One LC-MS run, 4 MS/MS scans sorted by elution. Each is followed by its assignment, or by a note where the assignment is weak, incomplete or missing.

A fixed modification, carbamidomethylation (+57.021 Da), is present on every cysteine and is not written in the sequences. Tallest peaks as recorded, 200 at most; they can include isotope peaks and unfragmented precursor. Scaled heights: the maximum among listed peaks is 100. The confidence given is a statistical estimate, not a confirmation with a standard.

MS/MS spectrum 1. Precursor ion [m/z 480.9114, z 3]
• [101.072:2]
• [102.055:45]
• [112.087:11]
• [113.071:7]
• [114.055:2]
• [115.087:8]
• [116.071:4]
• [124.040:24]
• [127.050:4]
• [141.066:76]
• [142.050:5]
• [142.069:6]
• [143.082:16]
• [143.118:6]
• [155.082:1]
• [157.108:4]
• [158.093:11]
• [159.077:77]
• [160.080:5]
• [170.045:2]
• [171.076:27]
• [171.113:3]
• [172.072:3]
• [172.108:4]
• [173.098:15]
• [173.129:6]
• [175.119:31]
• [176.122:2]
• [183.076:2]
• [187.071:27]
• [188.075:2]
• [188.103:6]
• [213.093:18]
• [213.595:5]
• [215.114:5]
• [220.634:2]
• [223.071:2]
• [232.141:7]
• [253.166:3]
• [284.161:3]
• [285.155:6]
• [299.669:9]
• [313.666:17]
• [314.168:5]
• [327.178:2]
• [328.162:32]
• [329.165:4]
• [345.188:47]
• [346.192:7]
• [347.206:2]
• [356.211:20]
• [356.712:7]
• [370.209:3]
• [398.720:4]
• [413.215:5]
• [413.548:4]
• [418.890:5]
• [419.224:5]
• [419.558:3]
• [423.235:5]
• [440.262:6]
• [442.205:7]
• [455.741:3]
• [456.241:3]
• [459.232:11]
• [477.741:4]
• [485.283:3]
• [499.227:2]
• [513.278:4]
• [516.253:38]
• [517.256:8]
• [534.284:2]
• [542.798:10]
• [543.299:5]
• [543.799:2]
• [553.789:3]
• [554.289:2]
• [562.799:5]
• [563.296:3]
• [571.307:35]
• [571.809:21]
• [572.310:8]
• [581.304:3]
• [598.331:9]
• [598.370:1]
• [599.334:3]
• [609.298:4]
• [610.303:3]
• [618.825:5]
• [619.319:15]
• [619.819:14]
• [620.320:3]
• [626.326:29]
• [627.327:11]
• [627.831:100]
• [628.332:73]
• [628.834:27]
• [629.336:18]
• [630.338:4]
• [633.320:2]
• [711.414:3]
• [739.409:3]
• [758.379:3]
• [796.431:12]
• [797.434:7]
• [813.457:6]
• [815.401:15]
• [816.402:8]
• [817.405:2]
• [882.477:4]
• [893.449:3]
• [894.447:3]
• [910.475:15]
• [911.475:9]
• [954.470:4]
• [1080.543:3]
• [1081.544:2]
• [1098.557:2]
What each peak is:
102.055	immonium E
112.087	immonium R-17
143.082	P(ox)G-28 internal
143.118	GL-28 internal
157.108	y1-18
158.093	y1-17
159.077	a2
160.080	a2 M+1
171.076	P(ox)G internal
171.113	GL internal
172.072	GN internal
173.098	y3(2+)
175.119	y1
176.122	y1 M+1
187.071	b2
188.075	b2 M+1
215.114	y2-17
232.141	y2
284.161	P(ox)GL internal
285.155	IGN internal
313.666	b6(2+)
314.168	b6(2+) M+1
327.178	y3-18
328.162	y3-17
329.165	y3-17 M+1
345.188	y3
346.192	y3 M+1
418.890	y12(3+)
419.224	y12(3+) M+1
419.558	y12(3+) M+2
440.262	P(ox)GLR internal
442.205	y4-17
459.232	y4
477.741	y9-17(2+)
499.227	y5-17
516.253	y5
517.256	y5 M+1
534.284	y10-17(2+)
542.798	y10(2+)
543.299	y10(2+) M+1
543.799	y10(2+) M+2
562.799	y11-17(2+)
563.296	y11-17(2+) M+1
571.307	y11(2+)
571.809	y11(2+) M+1
572.310	y11(2+) M+2
598.331	a6
599.334	a6 M+1
609.298	b6-17
610.303	b6-17 M+1
618.825	y12-18(2+)
619.319	y12-17(2+)
619.819	y12-17(2+) M+1
620.320	y12-17(2+) M+2
626.326	b6
627.327	b6 M+1
627.831	y12(2+)
628.332	y12(2+) M+1
628.834	y12(2+) M+2
629.336	y12(2+) M+3
758.379	y7
815.401	y8
816.402	y8 M+1
817.405	y8 M+2
954.470	y9-17
Proposed sequence: GEP(ox)GLRGEIGNP(ox)GR, high

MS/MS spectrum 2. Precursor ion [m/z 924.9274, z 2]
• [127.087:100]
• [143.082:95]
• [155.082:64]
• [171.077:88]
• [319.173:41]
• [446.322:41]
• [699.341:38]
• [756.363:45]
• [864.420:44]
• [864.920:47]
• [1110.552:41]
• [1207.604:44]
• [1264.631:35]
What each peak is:
127.087	GP-28 internal
143.082	a2
155.082	GP internal
171.077	b2
319.173	y3
699.341	y7
756.363	y8
1110.552	y12
1207.604	y13
1264.631	y14
Proposed sequence: GP(ox)P(ox)GPM(ox)GPP(ox)GLAGPPGESGR, very low; or GP(ox)P(ox)GPM(ox)GPP(ox)GIAGPPGESGR, very low; or GPP(ox)GP(ox)M(ox)GPP(ox)GLAGPPGESGR, very low; or GP(ox)P(ox)GP(ox)MGPP(ox)GLAGPPGESGR, very low

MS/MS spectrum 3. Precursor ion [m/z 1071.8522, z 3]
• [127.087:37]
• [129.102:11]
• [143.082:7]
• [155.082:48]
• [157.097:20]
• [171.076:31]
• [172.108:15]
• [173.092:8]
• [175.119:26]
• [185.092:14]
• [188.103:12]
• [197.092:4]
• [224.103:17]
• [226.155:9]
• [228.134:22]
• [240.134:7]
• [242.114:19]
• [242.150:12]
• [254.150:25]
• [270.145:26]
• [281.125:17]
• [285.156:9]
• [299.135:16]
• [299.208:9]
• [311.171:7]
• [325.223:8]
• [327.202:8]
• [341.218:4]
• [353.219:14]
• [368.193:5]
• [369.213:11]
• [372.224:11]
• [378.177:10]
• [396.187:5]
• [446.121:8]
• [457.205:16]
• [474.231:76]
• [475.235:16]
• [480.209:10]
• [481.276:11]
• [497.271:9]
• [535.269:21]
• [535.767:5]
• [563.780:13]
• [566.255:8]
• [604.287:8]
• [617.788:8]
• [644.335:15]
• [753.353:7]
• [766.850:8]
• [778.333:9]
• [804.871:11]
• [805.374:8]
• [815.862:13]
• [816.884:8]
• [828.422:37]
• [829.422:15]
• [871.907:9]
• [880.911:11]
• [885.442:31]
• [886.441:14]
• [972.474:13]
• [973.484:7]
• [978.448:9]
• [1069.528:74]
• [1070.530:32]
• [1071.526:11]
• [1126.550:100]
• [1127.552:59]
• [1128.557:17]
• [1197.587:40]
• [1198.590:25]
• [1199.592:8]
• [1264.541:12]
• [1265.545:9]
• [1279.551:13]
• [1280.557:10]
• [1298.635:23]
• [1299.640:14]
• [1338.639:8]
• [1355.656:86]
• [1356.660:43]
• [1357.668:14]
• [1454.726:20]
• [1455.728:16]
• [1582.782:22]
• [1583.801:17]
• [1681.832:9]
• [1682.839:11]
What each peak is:
127.087	a2
129.102	GV-28 internal
143.082	P(ox)G-28 internal
155.082	b2
157.097	GV internal
171.076	P(ox)G internal
173.092	TA internal
175.119	y1
185.092	PS internal
224.103	b3-18
228.134	VGA internal
242.114	b3
270.145	P(ox)GV internal
281.125	b4-18
285.156	y5-18(2+)
299.135	b4
327.202	VVGA internal
368.193	a5
369.213	P(ox)GVV internal
378.177	b5-18
396.187	b5
457.205	y4-17
474.231	y4
475.235	y4 M+1
480.209	PP(ox)GPD internal
497.271	P(ox)GVVGA internal
535.269	y11(2+)
535.767	y11(2+) M+1
563.780	y12(2+)
566.255	b7
644.335	y6
766.850	b17(2+)
778.333	b9
828.422	y8
829.422	y8 M+1
871.907	b20-17(2+)
885.442	y9
886.441	y9 M+1
972.474	y10
973.484	y10 M+1
1069.528	y11
1070.530	y11 M+1
1071.526	y11 M+2
1126.550	y12
1127.552	y12 M+1
1128.557	y12 M+2
1197.587	y13
1198.590	y13 M+1
1199.592	y13 M+2
1298.635	y14
1299.640	y14 M+1
1338.639	y15-17
1355.656	y15
1356.660	y15 M+1
1357.668	y15 M+2
1454.726	y16
1455.728	y16 M+1
1582.782	y18
Proposed sequence: GPSGPP(ox)GPDGNKGEP(ox)GVVGAVGTAGPSGPSGLP(ox)GER, low; or GPSGPP(ox)GP(ox)DGNKGEPGVVGAVGTAGPSGPSGLP(ox)GER, very low

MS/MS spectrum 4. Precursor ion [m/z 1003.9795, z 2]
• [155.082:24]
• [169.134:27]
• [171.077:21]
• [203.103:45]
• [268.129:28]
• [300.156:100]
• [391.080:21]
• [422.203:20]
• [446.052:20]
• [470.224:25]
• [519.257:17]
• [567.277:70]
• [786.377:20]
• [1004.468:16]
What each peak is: none
Proposed sequence: none found

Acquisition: The sample is from Homo sapiens. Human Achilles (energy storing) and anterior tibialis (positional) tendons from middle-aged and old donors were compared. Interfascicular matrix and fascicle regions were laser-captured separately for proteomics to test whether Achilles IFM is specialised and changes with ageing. Conditions of this sample: material: Achilles tendon; extract: fascicle (laser capture). Digest: trypsin. Data acquired on Q Exactive.